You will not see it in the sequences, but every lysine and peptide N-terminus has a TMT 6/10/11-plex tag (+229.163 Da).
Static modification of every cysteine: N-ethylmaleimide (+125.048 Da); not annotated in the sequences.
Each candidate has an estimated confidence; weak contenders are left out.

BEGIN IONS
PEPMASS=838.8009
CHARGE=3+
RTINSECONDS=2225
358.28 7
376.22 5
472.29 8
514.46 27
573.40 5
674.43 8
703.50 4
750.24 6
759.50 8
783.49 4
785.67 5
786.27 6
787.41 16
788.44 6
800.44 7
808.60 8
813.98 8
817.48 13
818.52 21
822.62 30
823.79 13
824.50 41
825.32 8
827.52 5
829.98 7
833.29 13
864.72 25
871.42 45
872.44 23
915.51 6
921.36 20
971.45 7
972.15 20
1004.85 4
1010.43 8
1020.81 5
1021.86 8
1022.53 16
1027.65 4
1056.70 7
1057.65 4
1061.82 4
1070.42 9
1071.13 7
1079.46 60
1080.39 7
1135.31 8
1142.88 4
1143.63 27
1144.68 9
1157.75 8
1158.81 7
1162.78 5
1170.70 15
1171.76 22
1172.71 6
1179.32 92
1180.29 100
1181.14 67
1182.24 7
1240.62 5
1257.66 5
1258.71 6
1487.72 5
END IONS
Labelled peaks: y17++ at 1079.46 | y5+ at 871.42 | b13++ at 822.62 | y6++ at 514.46 | y13++ at 864.72 | y5+ isotope at 872.44 | y14++ at 921.36 | y16++ at 1022.53 | b5+ at 787.41 | b17++ or y17-H2O++ at 1070.42 | a5+ at 759.50 | b4+ at 674.43 | b2+ at 472.29 | y15++ at 971.45 | y11++ at 800.44 | b7+ at 915.51 | b5+ isotope at 788.44 | b3+ at 573.40 | y1+ at 376.22 | b12+ at 1487.72 | y6+ at 1027.65 | y3+ at 703.50
Likeliest peptide: QNTTLGATQLTERPACVK
Certainty: 0.99
Mass error: +5.2 ppm
Explained intensity: 35%
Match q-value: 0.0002
Protein match: Phosphatidylinositol 4-kinase alpha (Pi4ka, E9Q3L2)
Protein positions: 1119-1136
Taxon: Mus musculus

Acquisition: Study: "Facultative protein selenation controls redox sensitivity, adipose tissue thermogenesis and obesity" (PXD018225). Material from Mus musculus was analysed. Enzyme: trypsin. MS/MS on LTQ Orbitrap Velos, fragmentation by CID. Expect fragment mass errors of up to 0.5 m/z.